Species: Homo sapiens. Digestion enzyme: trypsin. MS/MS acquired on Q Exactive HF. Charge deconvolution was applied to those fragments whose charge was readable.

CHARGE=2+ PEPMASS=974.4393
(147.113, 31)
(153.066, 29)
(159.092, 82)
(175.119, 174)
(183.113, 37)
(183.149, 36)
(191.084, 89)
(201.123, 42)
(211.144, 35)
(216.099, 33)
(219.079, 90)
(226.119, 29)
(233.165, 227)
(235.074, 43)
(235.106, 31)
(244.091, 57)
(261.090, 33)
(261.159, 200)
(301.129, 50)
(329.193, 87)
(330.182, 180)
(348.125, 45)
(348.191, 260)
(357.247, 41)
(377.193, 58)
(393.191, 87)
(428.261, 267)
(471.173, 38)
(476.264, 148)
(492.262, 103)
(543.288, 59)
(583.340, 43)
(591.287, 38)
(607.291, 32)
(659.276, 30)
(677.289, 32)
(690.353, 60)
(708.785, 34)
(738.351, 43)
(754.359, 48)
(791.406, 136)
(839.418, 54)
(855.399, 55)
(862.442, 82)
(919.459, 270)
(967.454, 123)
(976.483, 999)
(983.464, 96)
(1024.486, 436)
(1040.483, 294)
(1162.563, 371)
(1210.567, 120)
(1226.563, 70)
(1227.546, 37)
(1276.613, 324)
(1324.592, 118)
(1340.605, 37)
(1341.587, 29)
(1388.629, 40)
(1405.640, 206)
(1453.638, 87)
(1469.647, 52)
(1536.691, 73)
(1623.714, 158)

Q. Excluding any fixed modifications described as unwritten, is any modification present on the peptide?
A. Yes, as follows: oxidation on M16.

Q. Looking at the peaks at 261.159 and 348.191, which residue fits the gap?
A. It works out to 87.032, which fits serine (S) (residue mass 87.032).

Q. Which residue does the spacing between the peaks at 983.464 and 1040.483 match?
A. The gap comes to 57.019. The residue that fits is glycine (G), residue mass 57.021.

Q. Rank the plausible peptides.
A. LFSMENWGGATFDVAM(ox)R (prob. 95%)

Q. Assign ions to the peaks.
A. 175.12 (y1), 393.19 (y3), 492.26 (y4), 607.29 (y5), 754.36 (y6), 855.40 (y7), 983.46 (y9), 1040.48 (y10), 1226.56 (y11), 1340.61 (y12), 1469.65 (y13), 261.16 (b2), 348.19 (b3), 1341.59 (b12), 329.19 (y3-CH4SO), 428.26 (y4-CH4SO), 543.29 (y5-CH4SO), 690.35 (y6-CH4SO), 791.41 (y7-CH4SO), 862.44 (y8-CH4SO), 919.46 (y9-CH4SO), 976.48 (y10-CH4SO), 1162.56 (y11-CH4SO), 1276.61 (y12-CH4SO), 1405.64 (y13-CH4SO), 1536.69 (y14-CH4SO), 1623.71 (y15-CH4SO), 330.18 (b3-H2O), 233.17 (a2), 301.13 (internal WGG), 348.13 (internal SME), 159.09 (immonium W)

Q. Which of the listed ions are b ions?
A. b2, b3 and b12.

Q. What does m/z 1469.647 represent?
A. m/z 1469.647 is labelled y13, which refers to the last 13 residues (ENWGGATFDVAMR), charge 1+.